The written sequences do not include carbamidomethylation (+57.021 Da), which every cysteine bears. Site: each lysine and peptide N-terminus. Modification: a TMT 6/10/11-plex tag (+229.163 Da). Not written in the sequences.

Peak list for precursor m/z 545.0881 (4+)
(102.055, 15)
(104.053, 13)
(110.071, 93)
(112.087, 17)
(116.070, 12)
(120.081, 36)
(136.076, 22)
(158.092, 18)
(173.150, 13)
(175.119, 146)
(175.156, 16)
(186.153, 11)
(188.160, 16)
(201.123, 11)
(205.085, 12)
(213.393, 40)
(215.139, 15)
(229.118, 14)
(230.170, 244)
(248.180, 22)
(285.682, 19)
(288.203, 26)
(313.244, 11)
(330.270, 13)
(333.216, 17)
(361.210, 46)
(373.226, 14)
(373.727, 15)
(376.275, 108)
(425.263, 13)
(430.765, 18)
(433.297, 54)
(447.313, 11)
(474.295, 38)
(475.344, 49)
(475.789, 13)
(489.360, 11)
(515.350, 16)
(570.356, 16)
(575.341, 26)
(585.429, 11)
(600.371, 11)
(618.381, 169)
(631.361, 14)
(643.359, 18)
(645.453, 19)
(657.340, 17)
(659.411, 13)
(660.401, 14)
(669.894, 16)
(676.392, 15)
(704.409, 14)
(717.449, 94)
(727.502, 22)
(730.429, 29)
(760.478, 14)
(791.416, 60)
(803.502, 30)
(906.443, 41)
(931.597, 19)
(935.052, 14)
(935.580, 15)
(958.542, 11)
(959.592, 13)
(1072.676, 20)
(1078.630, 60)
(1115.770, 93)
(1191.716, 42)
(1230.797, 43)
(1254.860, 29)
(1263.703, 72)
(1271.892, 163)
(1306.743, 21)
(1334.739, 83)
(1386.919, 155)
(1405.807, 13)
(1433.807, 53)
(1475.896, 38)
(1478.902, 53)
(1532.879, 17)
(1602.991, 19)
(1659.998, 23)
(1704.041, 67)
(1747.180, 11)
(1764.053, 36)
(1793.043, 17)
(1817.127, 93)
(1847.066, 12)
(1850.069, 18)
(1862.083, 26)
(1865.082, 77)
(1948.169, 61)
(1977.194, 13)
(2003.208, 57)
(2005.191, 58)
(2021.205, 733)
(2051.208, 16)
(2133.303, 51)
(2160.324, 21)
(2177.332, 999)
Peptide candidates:
#1 MLTTDDKAVVLKR, almost certain
Chemical formula: C88[13C]12H176N21[15N]3O26S
Calculated mass: 2176.3222 Da
Bond coverage: 11 of 12
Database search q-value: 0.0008
Taxon: Homo sapiens
Neutral mass: 2176.323 Da
Interpreted peaks: 175.119 = y1 +R; 1271.892 = y7; 1386.919 = y8 +D; 1602.991 = y10 +TD; 1704.041 = y11 +T; 1817.127 = y12 +L; 361.210 = b1 +M; 474.295 = b2 +L; 575.341 = b3 +T; 676.392 = b4 +T; 791.416 = b5 +D; 906.443 = b6 +D; 1263.703 = b7 +K; 1334.739 = b8 +A; 1433.807 = b9 +V; 1532.879 = b10 +V; 2003.208 = b12 +LK; 158.092 = y1-NH3; 515.350 = y2-NH3; 727.502 = y4-NH3; 1254.860 = y7-NH3; 333.216 = a1; 1306.743 = a8; 1405.807 = a9; 2177.332 = parent; 104.053 = imm M; 112.087 = imm R-NH3; 230.170 = whole tag

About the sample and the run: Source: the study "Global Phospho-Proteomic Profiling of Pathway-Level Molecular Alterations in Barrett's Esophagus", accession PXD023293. The biological source of the sample is Homo sapiens. Digestion: trypsin. Run on Q Exactive HF-X. Fragment peaks have been charge-reduced to 1+ wherever their charge could be determined.